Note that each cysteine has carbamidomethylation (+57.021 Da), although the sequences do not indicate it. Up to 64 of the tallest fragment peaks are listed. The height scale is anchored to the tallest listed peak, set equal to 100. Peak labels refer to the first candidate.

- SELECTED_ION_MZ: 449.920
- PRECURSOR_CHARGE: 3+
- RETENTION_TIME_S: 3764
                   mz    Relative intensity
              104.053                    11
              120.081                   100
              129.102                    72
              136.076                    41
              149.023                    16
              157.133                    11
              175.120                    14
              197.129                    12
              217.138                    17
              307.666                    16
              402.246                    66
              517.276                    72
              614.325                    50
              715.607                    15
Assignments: y1 = 175.120, y4 = 402.246, y5 = 517.276, y6 = 614.325, y6^2+ = 307.666, a2 = 217.138, immonium M = 104.053, immonium F = 120.081
Potential peptides:
  MIKITFPDGAVR - 90%
Formula: C61H102N16O16S
Calculated monoisotopic mass: 1346.7380 Da
Matched intensity: 67%
Observed mass: 1346.738 Da
Residues whose order the peaks leave open: M1-F6, G9-V11

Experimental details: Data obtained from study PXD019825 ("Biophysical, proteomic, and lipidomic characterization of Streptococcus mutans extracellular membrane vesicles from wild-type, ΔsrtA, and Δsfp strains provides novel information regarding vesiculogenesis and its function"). Taxonomy: Streptococcus mutans serotype C. Experimental condition: material: cytoplasmic membrane; medium: Terleckyj defined medium; genotype: sfp deletion. The sample was digested using trypsin. Data were collected on Q Exactive HF.